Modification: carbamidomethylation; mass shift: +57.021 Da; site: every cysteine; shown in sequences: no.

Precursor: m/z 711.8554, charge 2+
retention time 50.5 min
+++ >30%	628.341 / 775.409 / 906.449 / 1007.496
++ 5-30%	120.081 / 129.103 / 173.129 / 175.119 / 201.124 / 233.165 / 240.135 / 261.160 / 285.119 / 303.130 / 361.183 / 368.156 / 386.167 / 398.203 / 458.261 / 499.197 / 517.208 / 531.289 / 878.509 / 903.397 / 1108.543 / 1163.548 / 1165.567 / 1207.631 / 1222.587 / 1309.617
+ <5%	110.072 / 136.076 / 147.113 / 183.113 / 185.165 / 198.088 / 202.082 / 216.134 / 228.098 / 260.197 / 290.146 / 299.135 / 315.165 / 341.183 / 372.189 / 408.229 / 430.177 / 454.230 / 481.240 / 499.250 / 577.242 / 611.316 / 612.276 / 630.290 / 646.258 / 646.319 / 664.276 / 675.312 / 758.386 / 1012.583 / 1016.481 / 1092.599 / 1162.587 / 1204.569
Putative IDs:
* LSGGTTMFPGIADR | secure, 99%
Modified residues: none
Precursor error: -0.7 ppm
Specificity: one end was not made by the enzyme
Order not fixed by the main ion series: G10-I11
Interpreted peaks:
120.081  imm. F
173.129  a2+
175.119  y1+
183.113  b2-H2O+
201.124  b2+
202.082  SGG internal
240.135  b3-H2O+
290.146  y2+
303.130  SGGT internal
315.165  b4+
361.183  y3+
398.203  b5-H2O+
454.230  PGIAD internal
499.250  b6-H2O+
531.289  y5+
611.316  y6-NH3+
628.341  y6+
630.290  b7-H2O+
758.386  y7-NH3+
775.409  y7+
906.449  y8+
1007.496  y9+
1108.543  y10+
1165.567  y11+
1204.569  y12-H2O+
1222.587  y12+
1309.617  y13+

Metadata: Cleaved with trypsin. The experiment used Q Exactive HF as its mass spectrometer.